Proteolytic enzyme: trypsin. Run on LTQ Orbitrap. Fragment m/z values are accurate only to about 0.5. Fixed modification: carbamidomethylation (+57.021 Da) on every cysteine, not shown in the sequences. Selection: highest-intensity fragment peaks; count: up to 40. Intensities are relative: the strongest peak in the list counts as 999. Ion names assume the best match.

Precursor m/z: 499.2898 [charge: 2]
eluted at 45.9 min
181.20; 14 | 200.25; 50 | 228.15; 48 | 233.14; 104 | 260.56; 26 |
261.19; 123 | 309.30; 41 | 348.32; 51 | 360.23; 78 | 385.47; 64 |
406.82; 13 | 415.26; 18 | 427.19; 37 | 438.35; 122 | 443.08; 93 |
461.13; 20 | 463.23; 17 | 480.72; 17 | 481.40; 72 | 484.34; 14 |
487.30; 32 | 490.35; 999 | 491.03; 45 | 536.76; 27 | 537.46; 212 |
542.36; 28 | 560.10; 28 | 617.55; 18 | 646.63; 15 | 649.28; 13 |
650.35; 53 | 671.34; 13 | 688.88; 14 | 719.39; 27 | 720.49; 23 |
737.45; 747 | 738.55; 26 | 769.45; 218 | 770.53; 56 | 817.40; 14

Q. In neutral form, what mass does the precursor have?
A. M = (m/z − 1.00728) × 2 = 996.565 Da.

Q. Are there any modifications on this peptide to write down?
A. Yes; a heavy SILAC label on R8.

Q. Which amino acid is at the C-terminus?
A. Arginine, symbol R.

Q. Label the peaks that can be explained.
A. 181.20: y1; 309.30: y2; 438.35: y3; 537.46: y4; 650.35: y5; 737.45: y6; 443.08: y7 2+; 261.19: b2; 348.32: b3; 719.39: y6-H2O; 542.36: b5-H2O; 233.14: a2; 490.35: precursor-H2O 2+; 738.55: y6 isotope

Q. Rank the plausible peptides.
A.
* IFSIVEQR[Label:13C(6)]	99%

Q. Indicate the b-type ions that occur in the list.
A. b2 and b3.

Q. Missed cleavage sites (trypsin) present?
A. No missed cleavages.